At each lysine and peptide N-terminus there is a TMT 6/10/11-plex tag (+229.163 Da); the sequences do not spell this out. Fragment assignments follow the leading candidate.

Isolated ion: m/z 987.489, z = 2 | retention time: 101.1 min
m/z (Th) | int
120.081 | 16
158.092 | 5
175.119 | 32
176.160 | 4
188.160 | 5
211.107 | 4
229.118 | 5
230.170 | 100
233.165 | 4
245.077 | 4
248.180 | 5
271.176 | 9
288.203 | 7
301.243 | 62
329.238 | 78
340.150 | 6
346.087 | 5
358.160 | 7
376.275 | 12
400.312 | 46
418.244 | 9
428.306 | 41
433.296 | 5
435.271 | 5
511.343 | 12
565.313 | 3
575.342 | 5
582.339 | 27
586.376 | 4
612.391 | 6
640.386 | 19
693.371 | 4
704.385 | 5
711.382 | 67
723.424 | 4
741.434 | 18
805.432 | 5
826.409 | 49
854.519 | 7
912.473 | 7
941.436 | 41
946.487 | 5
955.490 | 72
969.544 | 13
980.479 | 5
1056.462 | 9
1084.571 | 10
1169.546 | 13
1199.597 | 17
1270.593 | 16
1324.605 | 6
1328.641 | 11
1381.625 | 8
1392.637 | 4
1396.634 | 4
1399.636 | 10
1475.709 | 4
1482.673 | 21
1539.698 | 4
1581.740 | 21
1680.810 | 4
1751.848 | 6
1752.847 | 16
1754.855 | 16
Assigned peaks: whole tag 230.170, b1 329.238, prec-CH4SO++ 955.490, y5 711.382, a1 301.243, y6 826.409, a2 400.312, y7 941.436, b2 428.306, y1 175.119, y4 582.339, y13-CH4SO 1581.740, y12-CH4SO 1482.673, b4-CH4SO 640.386, b5-CH4SO 741.434, b9-CH4SO 1199.597, y10 1270.593, F immonium 120.081, y9 1169.546, b7-CH4SO 969.544, b3-CH4SO 511.343, b10-CH4SO 1328.641, b8-CH4SO 1084.571, y11 1399.636, y3-NH3 418.244, y8 1056.462, y2-NH3 271.176, y11-H2O 1381.625, b6-CH4SO 854.519, y2 288.203, y3 435.271, b3 575.342, b5 805.432, internal ID 229.118, y1-NH3 158.092, internal DDD 346.087, b4 704.385, internal DE 245.077, y5-H2O 693.371, b11 1539.698, b11-CH4SO 1475.709, b10 1392.637, y4-NH3 565.313
Hits:
- VVM[+15.9949]ETIDDDEFFLR [near certain, 99%]
Modifications: oxidation on M3; Elemental formula: C85[13C]4H137N18[15N]O29S; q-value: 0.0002; Observed mass: 1972.963 Da; Order not shown by the fragments: none

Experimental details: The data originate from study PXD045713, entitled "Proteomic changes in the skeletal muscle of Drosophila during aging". The sample material stems from Drosophila melanogaster. The sample: run type: fraction series; strain: w1118; material: thorax (skeletal muscle), male; mixed conditions: age 1 week and 8 weeks; fraction: 12. The digest was prepared with trypsin. Setup: Orbitrap Fusion, HCD.